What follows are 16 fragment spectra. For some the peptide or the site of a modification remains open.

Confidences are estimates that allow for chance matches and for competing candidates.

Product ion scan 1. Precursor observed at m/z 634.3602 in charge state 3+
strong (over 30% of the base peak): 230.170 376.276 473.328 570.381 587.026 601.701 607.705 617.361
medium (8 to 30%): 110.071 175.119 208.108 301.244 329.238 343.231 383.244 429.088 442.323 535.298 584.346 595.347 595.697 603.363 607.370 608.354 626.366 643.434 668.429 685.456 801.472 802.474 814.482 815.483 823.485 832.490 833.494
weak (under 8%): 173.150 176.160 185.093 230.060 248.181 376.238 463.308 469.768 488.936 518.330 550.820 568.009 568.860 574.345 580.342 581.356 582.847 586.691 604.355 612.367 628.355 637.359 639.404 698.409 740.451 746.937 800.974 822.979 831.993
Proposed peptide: (+229.16)-VISRPPPSTS(+79.97)PPK(+229.16)
ID confidence: high
Molecular formula: C77[13C]8H144N19[15N]2O25P
Peak identities:
  617.361 b10-H3PO4²⁺
  570.381 y3
  230.170 intact tag
  601.701 precursor-H3PO4³⁺
  376.276 y1
  473.328 y2
  668.429 b4-NH3
  329.238 b1
  685.456 b4
  442.323 b2
  301.244 a1
  383.244 b5-NH3²⁺
  343.231 b4²⁺
  639.404 y4-H3PO4
  582.847 b9²⁺
  628.355 precursor-H2O³⁺
  740.451 y5-H3PO4
  185.093 internal PS

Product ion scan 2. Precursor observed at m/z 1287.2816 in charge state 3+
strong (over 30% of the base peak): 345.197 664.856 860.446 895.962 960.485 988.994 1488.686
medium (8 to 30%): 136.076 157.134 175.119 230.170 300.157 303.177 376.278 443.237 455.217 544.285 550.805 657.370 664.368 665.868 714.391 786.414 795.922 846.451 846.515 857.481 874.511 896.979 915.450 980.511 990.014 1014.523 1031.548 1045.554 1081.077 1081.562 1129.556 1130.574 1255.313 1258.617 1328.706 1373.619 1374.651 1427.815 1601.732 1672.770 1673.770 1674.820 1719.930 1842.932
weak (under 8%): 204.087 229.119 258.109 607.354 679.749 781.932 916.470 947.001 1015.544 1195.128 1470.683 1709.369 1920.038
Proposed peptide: (+229.16)-DYRPIPELDVYEAEGLALDDEDVEELTAS(+79.97)QR
ID confidence: fairly high
Molecular formula: C161[13C]4H257N39[15N]O64P
Peak identities:
  664.856 b9²⁺
  860.446 b12²⁺
  988.994 b15²⁺
  895.962 b13²⁺
  345.197 b1
  960.485 b14²⁺
  1328.706 b9
  795.922 b11²⁺
  544.285 y5-H3PO4
  1673.770 y15-H3PO4 13C
  1601.732 y14-H3PO4
  1373.619 y12-H3PO4
  1014.523 y9-H3PO4
  714.391 b10²⁺
  657.370 y6-H3PO4
  786.414 y7-H3PO4
  915.450 y8-H3PO4
  1374.651 b22²⁺
  136.076 imm Y
  1129.556 y10-H3PO4
  1672.770 y15-H3PO4
  443.237 y4-H3PO4
  175.119 y1
  230.170 intact tag
  303.177 y2
  550.805 b7²⁺
  664.368 b3
  455.217 internal PELD
  874.511 b5
  300.157 internal EGL
  857.481 b5-NH3
  258.109 internal AEG
  229.119 internal LD

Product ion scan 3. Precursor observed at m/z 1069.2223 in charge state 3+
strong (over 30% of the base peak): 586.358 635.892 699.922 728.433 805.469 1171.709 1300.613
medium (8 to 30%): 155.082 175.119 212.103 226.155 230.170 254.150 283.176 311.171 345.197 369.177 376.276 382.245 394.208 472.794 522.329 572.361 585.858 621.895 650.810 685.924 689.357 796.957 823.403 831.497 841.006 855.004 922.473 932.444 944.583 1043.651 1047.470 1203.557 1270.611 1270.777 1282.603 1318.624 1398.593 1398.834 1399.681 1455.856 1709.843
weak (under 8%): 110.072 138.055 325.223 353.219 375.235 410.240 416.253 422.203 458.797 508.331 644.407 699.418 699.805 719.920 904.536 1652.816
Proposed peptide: (+229.16)-DK(+229.16)ELVQVQGPGVVPGVDNES(+79.97)ASSSIR
ID confidence: low
Could also be: (+229.16)-DK(+229.16)ELVQVQGPGVVPGVDNESASS(+79.97)SIR (very low); (+229.16)-DK(+229.16)ELVQVQGPGVVPGVDNESAS(+79.97)SSIR (very low)
Peak identities, assuming the first:
  586.358 b6²⁺
  1300.613 y13-H3PO4
  699.922 b8²⁺
  635.892 b7²⁺
  728.433 b9²⁺
  805.469 b11²⁺
  1171.709 b6
  522.329 b5²⁺
  1043.651 b5
  254.150 internal PGV
  230.170 intact tag
  1270.777 b7
  932.444 y9-H3PO4
  472.794 b4²⁺
  155.082 internal GP
  1398.834 b8
  855.004 b12²⁺
  650.810 y13-H3PO4²⁺
  175.119 y1
  796.957 b11-NH3²⁺
  944.583 b4
  1398.593 y13
  1455.856 b9
  689.357 y7-H3PO4
  1399.681 y14-H3PO4
  831.497 b3
  1047.470 y10-H3PO4
  345.197 b1
  311.171 internal GPGV
  1709.843 y18-H3PO4
  1203.557 y12-H3PO4
  369.177 internal PGVD
  212.103 internal GPG
  375.235 y3
  416.253 b3²⁺
  1652.816 y17-H3PO4
  353.219 internal PGVV
  719.920 b9-NH3²⁺
  699.805 y13²⁺
  904.536 b13²⁺

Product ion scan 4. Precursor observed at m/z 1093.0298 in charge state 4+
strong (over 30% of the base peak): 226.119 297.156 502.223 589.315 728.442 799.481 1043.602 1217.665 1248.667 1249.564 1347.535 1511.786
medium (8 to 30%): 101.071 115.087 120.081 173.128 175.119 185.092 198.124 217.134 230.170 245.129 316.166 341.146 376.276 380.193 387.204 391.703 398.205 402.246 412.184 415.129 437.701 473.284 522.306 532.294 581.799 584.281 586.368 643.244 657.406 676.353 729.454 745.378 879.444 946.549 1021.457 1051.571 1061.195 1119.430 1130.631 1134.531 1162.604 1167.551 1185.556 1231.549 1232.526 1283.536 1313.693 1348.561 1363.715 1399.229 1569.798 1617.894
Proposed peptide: (+229.16)-SSQGSS(+79.97)M(+15.99)EIDPQATEPGQLRPDDSLTVSSPFAAAIAGAVR
ID confidence: fairly high
Molecular formula: C178[13C]4H296N50[15N]O69PS
Peak identities:
  1043.602 y11
  589.315 b4
  1248.667 y25²⁺
  226.119 internal PQ
  1347.535 b10
  1217.665 y13
  728.442 y8
  799.481 y9
  1249.564 b10-H3PO4
  297.156 internal PQA
  1511.786 y30²⁺
  657.406 y7
  175.119 y1
  230.170 intact tag
  586.368 y6
  1130.631 y12
  402.246 y4
  946.549 y10
  473.284 y5
  532.294 b3
  1119.430 b8
  217.134 internal PF-CO
  316.166 internal PFA
  245.129 internal PF
  120.081 imm F
  1283.536 b10-CH4SO
  101.071 imm Q
  185.092 internal SP
  1134.531 b9-H3PO4
  1363.715 y27²⁺
  1399.229 y28²⁺
  1617.894 y17
  198.124 internal PQ-CO
  676.353 b5
  522.306 y11²⁺
  398.205 internal PQAT
  412.184 internal DPQA
  1021.457 b8-H3PO4
  341.146 internal DPQ
  387.204 internal PFAA

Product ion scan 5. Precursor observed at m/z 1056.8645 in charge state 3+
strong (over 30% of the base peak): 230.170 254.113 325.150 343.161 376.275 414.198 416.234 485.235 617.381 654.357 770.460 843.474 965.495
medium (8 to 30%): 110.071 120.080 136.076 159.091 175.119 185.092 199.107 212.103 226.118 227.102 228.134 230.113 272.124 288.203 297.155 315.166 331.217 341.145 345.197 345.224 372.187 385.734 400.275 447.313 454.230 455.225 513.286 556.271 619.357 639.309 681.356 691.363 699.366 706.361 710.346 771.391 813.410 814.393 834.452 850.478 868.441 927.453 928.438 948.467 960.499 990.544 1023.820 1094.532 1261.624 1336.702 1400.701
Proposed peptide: (+229.16)-AVGSM(+15.99)PTAGS(+79.97)AGSVPENLNLFPEPGSK(+229.16)
ID confidence: low
Could also be: (+229.16)-AVGSM(+15.99)PTAGSAGS(+79.97)VPENLNLFPEPGSK(+229.16) (very low); (+229.16)-AVGSM(+15.99)PT(+79.97)AGSAGSVPENLNLFPEPGSK(+229.16) (very low)
Peak identities, assuming the first:
  230.170 intact tag
  617.381 y4
  843.474 y6
  376.275 y1
  691.363 b5
  1400.701 b14-H3PO4
  990.544 y7
  120.080 imm F
  400.275 b2
  960.499 b8

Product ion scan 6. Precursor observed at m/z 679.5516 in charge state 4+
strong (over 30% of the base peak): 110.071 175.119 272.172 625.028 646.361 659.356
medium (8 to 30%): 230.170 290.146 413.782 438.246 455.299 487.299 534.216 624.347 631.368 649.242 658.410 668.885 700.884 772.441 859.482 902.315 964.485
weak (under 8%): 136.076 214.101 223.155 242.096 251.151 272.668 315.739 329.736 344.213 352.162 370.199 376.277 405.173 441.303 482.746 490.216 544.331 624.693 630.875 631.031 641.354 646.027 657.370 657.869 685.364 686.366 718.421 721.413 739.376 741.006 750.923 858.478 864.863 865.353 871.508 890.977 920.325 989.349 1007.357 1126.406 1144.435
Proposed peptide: (+229.16)-NTVDLVNTHHLHSS(+79.97)SDDEDDR
ID confidence: low
Could also be: (+229.16)-NTVDLVNTHHLHSSS(+79.97)DDEDDR (low); (+229.16)-NTVDLVNTHHLHS(+79.97)SSDDEDDR (very low)
Peak identities, assuming the first:
  659.356 b4
  110.071 imm H
  175.119 y1
  772.441 b5
  290.146 y2
  230.170 intact tag
  534.216 y4
  649.242 y5
  544.331 b3
  871.508 b6
  920.325 y8-H3PO4
  344.213 b1
  490.216 internal NTHH
  1007.357 y9-H3PO4
  405.173 y3

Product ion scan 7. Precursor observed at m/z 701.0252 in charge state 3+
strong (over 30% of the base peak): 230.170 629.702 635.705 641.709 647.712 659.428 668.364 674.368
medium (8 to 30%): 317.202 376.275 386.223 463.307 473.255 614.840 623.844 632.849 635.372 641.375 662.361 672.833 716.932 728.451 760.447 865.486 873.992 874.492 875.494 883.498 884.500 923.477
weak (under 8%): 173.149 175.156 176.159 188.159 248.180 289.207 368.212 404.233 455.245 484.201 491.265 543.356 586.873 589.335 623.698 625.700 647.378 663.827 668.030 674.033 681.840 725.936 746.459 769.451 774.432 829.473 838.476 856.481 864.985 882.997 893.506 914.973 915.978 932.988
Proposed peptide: (+229.16)-SSS(+79.97)PYSK(+229.16)S(+79.97)PVSK(+229.16)
ID confidence: low
Could also be: (+229.16)-SS(+79.97)SPYSK(+229.16)S(+79.97)PVSK(+229.16) (very low)
Peak identities, assuming the first:
  230.170 intact tag
  659.428 y4
  668.364 precursor-H3PO4³⁺
  386.223 b2-H2O
  463.307 y2
  672.833 b8-H3PO4²⁺
  376.275 y1
  716.932 y9-H3PO4²⁺
  473.255 b3-H3PO4
  317.202 b1
  728.451 y5-H3PO4
  289.207 a1
  589.335 b7-H3PO4²⁺
  586.873 y7-H3PO4²⁺
  404.233 b2
  543.356 y6-H3PO4²⁺

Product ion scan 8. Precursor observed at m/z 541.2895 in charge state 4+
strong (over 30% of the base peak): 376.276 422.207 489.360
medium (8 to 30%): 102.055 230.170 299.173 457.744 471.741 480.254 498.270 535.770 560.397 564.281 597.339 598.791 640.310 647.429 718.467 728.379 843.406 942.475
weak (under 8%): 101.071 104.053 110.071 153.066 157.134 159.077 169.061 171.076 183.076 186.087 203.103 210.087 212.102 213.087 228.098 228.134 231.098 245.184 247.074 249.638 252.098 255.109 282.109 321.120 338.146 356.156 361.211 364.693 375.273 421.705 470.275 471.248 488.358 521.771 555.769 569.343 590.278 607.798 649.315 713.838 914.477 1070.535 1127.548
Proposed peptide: (+229.16)-MHVMDVQGSTEASAIK(+229.16)
ID confidence: high
Molecular formula: C86[13C]8H158N22[15N]2O29S2
Peak identities:
  376.276 y1
  422.207 b5²⁺
  489.360 y2
  498.270 b2
  843.406 b5
  647.429 y4
  535.770 b7²⁺
  560.397 y3
  471.741 b6²⁺
  564.281 b8²⁺
  942.475 b6
  102.055 imm E
  597.339 b3
  598.791 b9-H2O²⁺
  230.170 intact tag
  480.254 b2-H2O
  299.173 b3²⁺
  728.379 b4
  718.467 y5
  159.077 internal AS
  101.071 imm Q
  231.098 internal TE
  649.315 b10-H2O²⁺
  361.211 b1
  1070.535 b7
  249.638 b2²⁺
  364.693 b4²⁺
  555.769 b8-NH3²⁺
  245.184 y2²⁺
  110.071 imm H
  1127.548 b8
  186.087 internal QG
  247.074 internal MD
  213.087 internal TE-H2O
  569.343 a3
  104.053 imm M
  228.134 internal VQ
  607.798 b9²⁺
  470.275 a2
  203.103 internal TE-CO
  914.477 a6
  713.838 b11-H2O²⁺

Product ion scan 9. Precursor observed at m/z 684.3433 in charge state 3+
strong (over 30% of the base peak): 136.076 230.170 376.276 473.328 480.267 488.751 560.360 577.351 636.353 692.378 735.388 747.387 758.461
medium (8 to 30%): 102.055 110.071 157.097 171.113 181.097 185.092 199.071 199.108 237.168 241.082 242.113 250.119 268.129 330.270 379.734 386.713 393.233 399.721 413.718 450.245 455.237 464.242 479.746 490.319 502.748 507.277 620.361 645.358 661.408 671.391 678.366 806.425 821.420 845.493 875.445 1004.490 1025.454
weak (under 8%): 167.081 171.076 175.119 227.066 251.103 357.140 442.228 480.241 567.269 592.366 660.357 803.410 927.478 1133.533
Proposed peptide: (+229.16)-YSPTS(+79.97)PTYSPTSPK(+229.16)
ID confidence: high
Molecular formula: C84[13C]8H142N17[15N]2O31P
Peak identities:
  473.328 y2
  230.170 intact tag
  376.276 y1
  758.461 y5
  136.076 imm Y
  560.360 y3
  747.387 b5-H3PO4
  480.267 b2
  661.408 y4
  393.233 b1
  845.493 y6
  237.168 y2²⁺
  678.366 b4
  379.734 y5²⁺
  1025.454 b7-H2O
  660.357 b4-H2O

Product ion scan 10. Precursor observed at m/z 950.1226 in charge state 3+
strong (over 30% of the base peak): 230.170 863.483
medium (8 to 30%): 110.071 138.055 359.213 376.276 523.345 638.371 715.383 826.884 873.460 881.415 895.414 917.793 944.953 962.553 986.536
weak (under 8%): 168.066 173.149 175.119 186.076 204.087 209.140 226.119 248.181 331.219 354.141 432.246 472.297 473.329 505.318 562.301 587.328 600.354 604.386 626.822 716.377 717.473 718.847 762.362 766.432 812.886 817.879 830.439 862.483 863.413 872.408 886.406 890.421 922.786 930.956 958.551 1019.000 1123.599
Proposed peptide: (+229.16)-EIQNGTLHES(+79.97)DSEHVPQDFK(+229.16)
ID confidence: very low
Could also be: (+229.16)-EIQNGT(+79.97)LHESDSEHVPQDFK(+229.16) (very low); (+229.16)-EIQNGTLHESDS(+79.97)EHVPQDFK(+229.16) (very low)
Peak identities, assuming the first:
  863.483 y5
  230.170 intact tag
  110.071 imm H
  523.345 y2
  376.276 y1
  638.371 y3
  962.553 y6
  359.213 b1
  600.354 b3
  472.297 b2
  766.432 y4
  331.219 a1
  1019.000 y16-H3PO4²⁺
  354.141 internal SEH
  432.246 y5²⁺
  226.119 internal PQ

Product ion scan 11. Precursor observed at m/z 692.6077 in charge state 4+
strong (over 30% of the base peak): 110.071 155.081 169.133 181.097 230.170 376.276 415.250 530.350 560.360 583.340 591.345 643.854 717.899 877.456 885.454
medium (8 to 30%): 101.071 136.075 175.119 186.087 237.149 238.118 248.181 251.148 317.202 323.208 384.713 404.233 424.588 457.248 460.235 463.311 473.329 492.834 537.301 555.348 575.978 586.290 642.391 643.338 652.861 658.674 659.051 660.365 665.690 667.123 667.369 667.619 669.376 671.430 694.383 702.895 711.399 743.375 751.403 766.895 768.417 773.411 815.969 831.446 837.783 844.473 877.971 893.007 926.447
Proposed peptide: (+229.16)-SSPPATDPGPVPSS(+79.97)PRQEPPTK(+229.16)
ID confidence: medium
Could also be: (+229.16)-SSPPATDPGPVPS(+79.97)SPRQEPPTK(+229.16) (very low)
Peak identities, assuming the first:
  230.170 intact tag
  591.345 y8²⁺
  717.899 y11-H3PO4²⁺
  376.276 y1
  885.454 b7
  669.376 b5
  844.473 y14-H3PO4²⁺
  404.233 b2
  101.071 imm Q
  671.430 y4
  766.895 y11²⁺
  317.202 b1

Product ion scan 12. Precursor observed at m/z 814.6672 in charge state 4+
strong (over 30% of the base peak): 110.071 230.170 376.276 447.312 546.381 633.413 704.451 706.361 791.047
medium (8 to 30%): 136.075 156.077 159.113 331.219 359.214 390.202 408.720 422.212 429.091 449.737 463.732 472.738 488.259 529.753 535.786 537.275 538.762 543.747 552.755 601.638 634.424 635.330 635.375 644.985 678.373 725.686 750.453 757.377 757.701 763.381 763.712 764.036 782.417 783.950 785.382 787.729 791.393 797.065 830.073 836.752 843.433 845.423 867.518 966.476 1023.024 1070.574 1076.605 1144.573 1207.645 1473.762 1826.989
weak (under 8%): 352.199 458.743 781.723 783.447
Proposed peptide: (+229.16)-EEFAHTC(+57.02)PEDK(+229.16)EIENTYASVAK(+229.16)
ID confidence: high
Molecular formula: C134[13C]12H226N31[15N]3O47S
Peak identities:
  447.312 y2
  633.413 y4
  704.451 y5
  706.361 b4
  110.071 imm H
  230.170 intact tag
  376.276 y1
  546.381 y3
  463.732 b6-H2O²⁺
  422.212 b5²⁺
  635.330 b3
  543.747 b7-H2O²⁺
  472.738 b6²⁺
  136.075 imm Y
  867.518 y6
  552.755 b7²⁺
  359.214 b1
  843.433 b5
  763.712 b15³⁺ 13C
  678.373 a4
  601.638 b11³⁺
  966.476 b12²⁺
  797.065 b16³⁺
  488.259 b2
  331.219 a1
  763.381 b15³⁺
  1023.024 b13²⁺

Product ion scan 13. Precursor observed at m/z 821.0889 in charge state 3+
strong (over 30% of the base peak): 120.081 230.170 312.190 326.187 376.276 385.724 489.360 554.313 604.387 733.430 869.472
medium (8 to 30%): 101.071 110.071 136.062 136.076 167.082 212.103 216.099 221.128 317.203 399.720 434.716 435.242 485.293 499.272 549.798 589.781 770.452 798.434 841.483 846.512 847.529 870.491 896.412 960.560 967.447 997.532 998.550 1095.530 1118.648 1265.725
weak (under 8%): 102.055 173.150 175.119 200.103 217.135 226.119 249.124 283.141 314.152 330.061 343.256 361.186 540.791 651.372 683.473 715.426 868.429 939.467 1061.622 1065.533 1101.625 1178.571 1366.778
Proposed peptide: (+229.16)-SPAS(+79.97)PFAQTFGTNLEDIK(+229.16)
ID confidence: high
Molecular formula: C102[13C]8H172N23[15N]2O36P
Peak identities:
  376.276 y1
  554.313 b4-H3PO4
  489.360 y2
  230.170 intact tag
  733.430 y4
  604.387 y3
  120.081 imm F
  869.472 b7-H3PO4
  317.203 b1
  798.434 b6-H3PO4
  967.447 b7
  846.512 y5
  896.412 b6
  485.293 b3
  997.532 b8-H3PO4
  101.071 imm Q
  221.128 internal TF-CO
  960.560 y6
  216.099 internal TN
  102.055 imm E
  715.426 y4-H2O
  200.103 internal AQ
  651.372 b5-H3PO4
  249.124 internal TF

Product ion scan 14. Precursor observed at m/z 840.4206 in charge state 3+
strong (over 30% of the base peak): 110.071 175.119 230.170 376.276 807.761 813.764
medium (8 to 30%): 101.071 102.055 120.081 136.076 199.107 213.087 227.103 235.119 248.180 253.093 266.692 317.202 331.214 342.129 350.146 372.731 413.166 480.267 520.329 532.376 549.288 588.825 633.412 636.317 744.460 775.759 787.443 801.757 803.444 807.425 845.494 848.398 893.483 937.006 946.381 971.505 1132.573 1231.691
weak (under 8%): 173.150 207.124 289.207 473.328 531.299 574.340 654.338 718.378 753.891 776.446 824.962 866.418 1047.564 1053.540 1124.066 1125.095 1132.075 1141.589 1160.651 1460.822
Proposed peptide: (+229.16)-SYS(+79.97)SPDITQALQEEEK(+229.16)R
ID confidence: medium
Could also be: (+229.16)-SYSS(+79.97)PDITQALQEEEK(+229.16)R (very low)
Peak identities, assuming the first:
  230.170 intact tag
  807.761 precursor-H3PO4³⁺
  175.119 y1
  136.076 imm Y
  848.398 b6-H3PO4
  549.288 b3-H3PO4
  101.071 imm Q
  266.692 y2²⁺
  532.376 y2
  317.202 b1
  787.443 y11²⁺
  636.317 b4-H3PO4
  893.483 y13²⁺
  1231.691 y8
  102.055 imm E
  480.267 b2
  937.006 y14²⁺
  946.381 b6
  331.214 y3²⁺
  971.505 y15-H3PO4²⁺
  1160.651 y7
  1047.564 y6
  289.207 a1
  1124.066 b16-H3PO4²⁺

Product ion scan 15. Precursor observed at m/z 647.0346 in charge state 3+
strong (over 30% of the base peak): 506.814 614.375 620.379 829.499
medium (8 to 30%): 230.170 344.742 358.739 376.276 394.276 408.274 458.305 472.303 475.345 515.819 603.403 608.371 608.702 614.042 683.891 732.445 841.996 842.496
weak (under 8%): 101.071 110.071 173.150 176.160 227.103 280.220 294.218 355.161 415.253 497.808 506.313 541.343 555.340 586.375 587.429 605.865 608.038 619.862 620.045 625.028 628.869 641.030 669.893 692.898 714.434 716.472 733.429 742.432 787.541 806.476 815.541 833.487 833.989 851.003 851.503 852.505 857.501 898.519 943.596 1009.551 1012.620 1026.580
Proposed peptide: (+229.16)-K(+229.16)EVQS(+79.97)PEQVK(+229.16)
ID confidence: high
Molecular formula: C74[13C]12H147N17[15N]3O27P
Peak identities:
  614.375 precursor-H3PO4³⁺
  506.814 b5-H3PO4²⁺
  829.499 y5
  376.276 y1
  230.170 intact tag
  358.739 b2²⁺
  472.303 b4²⁺
  603.403 y3
  475.345 y2
  408.274 b3²⁺
  732.445 y4
  683.891 b8-H3PO4²⁺
  619.862 b7-H3PO4²⁺
  716.472 b2
  1012.620 b5-H3PO4
  898.519 y6-H3PO4
  815.541 b3
  943.596 b4
  586.375 y3-NH3
  355.161 internal PEQ
  555.340 b6-H3PO4²⁺
  714.434 y4-H2O
  415.253 y5²⁺
  733.429 b9-H3PO4²⁺
  587.429 b1
  787.541 a3
  101.071 imm Q
  641.030 precursor-H2O³⁺
  1026.580 y7-H3PO4
  294.218 b1²⁺
  227.103 internal PE

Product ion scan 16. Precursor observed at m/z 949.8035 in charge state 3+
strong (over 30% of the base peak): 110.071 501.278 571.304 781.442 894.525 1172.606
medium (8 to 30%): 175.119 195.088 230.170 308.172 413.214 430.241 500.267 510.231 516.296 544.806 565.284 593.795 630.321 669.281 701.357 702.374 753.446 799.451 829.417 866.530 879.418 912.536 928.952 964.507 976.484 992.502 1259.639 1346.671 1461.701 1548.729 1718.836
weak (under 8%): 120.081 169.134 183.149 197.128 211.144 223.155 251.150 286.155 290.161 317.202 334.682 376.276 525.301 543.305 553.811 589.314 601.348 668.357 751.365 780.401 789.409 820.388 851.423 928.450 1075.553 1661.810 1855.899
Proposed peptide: (+229.16)-SNS(+79.97)APLIHGLSDSSPVFQAEAPSAR
ID confidence: fairly high
Could also be: (+229.16)-S(+79.97)NSAPLIHGLSDSSPVFQAEAPSAR (very low)
Molecular formula: C117[13C]4H193N33[15N]O43P
Peak identities, assuming the first:
  110.071 imm H
  571.304 b4-H3PO4
  1172.606 y11
  894.525 b7-H3PO4
  781.442 b6-H3PO4
  501.278 y5
  1718.836 y17
  879.418 b6
  500.267 b3-H3PO4
  1548.729 y15
  992.502 b7
  1346.671 y13
  976.484 y9
  430.241 y4
  195.088 internal HG
  544.806 b9-H3PO4²⁺
  701.357 y7
  230.170 intact tag
  593.795 b9²⁺
  175.119 y1
  829.417 y8
  413.214 y4-NH3
  1259.639 y12
  964.507 a7
  630.321 y6
  669.281 b4
  516.296 b8-H3PO4²⁺
  565.284 b8²⁺
  1461.701 y14
  308.172 internal IHG
  702.374 b12-H3PO4²⁺
  928.952 y18²⁺ 13C
  751.365 b12²⁺
  169.134 internal PV-CO
  1661.810 y16
  851.423 a6
  928.450 y18²⁺
  1075.553 y10
  1855.899 y18
  601.348 b10-H3PO4²⁺
  197.128 internal PV
  183.149 internal PL-CO
  120.081 imm F
  317.202 b1
  251.150 internal IH
  789.409 b14-H3PO4²⁺
  668.357 b5-H3PO4
  223.155 internal IH-CO
  211.144 internal PL

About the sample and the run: In terms of species, the sample is from Rattus norvegicus. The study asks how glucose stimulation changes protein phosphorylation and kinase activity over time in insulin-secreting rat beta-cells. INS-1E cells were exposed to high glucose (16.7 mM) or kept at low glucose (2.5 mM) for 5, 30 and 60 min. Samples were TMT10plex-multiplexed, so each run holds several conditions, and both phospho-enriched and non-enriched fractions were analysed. enzyme=trypsin. Spectra were acquired on LTQ Orbitrap Elite.